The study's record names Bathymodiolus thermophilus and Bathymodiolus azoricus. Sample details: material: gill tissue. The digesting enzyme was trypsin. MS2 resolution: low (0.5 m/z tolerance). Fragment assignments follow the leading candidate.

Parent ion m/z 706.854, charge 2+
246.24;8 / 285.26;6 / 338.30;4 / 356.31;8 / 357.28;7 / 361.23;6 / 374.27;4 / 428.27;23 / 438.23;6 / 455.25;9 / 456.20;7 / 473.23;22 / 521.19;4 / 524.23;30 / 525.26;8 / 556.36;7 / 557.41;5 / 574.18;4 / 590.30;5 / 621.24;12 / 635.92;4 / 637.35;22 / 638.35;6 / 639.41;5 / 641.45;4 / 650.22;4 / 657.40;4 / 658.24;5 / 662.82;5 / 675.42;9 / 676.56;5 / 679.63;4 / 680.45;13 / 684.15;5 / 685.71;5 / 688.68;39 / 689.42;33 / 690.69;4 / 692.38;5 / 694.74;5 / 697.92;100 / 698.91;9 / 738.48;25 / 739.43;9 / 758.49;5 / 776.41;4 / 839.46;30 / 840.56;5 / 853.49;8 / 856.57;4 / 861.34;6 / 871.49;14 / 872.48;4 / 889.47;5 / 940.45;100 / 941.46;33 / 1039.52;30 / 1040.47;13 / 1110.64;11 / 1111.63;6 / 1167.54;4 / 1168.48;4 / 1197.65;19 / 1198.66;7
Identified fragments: y2 (246.24) | y3 (361.23) | y4 (524.23) | y5 (637.35) | y6 (738.48) | y7 (839.46) | y8 (940.45) | y9 (1039.52) | y10 (1110.64) | y11 (1197.65) | b4 (374.27) | b5 (473.23) | b6 (574.18) | b7 (675.42) | b8 (776.41) | b9 (889.47) | b11 (1167.54) | b3-H2O (285.26) | b4-H2O (356.31) | b5-H2O (455.25) | b7-H2O (657.40) | b7-NH3 (658.24) | b8-H2O (758.49) | b9-H2O (871.49) | prec-H2O(2+) (697.92) | y4 13C (525.26) | y5 13C (638.35) | b7 13C (676.56) | y6 13C (739.43) | y7 13C (840.56) | y8 13C (941.46) | y9 13C (1040.47) | y10 13C (1111.63) | y11 13C (1198.66)
Best candidate: TNSAVTTTIYDAR
Est. probability: 99%
Calculated monoisotopic mass: 1411.6943 Da | Explained intensity: 70% | Bonds covered: 10 of 12 | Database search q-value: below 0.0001 | Measured neutral mass: 1411.693 Da | Stretches of unproven order: T1-N2, A12-R13